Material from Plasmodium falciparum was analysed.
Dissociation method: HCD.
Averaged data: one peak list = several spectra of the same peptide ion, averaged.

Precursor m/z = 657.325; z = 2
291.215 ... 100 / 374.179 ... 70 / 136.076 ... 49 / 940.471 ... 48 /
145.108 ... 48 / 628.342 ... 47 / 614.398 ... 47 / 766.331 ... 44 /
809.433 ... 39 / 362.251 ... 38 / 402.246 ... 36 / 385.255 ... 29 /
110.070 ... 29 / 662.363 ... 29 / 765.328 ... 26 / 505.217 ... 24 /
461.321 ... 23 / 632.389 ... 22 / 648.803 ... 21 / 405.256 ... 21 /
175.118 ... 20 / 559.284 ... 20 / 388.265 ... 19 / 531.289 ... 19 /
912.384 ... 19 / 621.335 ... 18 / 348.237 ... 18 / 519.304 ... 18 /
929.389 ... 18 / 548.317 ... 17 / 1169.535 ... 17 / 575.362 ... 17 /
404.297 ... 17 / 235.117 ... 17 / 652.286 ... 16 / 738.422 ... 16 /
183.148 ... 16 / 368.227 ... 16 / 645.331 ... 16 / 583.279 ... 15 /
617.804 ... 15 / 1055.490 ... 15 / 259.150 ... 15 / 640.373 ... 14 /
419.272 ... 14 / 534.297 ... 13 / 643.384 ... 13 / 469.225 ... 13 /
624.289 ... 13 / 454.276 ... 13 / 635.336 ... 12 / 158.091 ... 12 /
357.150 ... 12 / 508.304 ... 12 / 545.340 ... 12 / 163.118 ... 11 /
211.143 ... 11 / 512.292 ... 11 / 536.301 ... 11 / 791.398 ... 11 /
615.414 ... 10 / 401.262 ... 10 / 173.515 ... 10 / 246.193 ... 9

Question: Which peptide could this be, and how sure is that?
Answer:
- (+144.10)-NDMFNYPLR [confident]

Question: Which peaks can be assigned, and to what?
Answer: y1 (175.12), y3 (385.26), y4 (548.32), y5 (662.36), y6 (809.43), y7 (940.47), y8 (1055.49), b1 (259.15), b2 (374.18), b3 (505.22), b4 (652.29), b5 (766.33), b6 (929.39), y1-NH3 (158.09), y3-NH3 (368.23), y4-NH3 (531.29), y5-NH3 (645.33), b2-NH3 (357.15), a4 (624.29), prec-NH3++ (648.80), imm. Y (136.08), whole tag (145.11)

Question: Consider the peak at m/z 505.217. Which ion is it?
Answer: That's b3 at m/z 505.217, in other words the first 3 residues (NDM), charge 1+.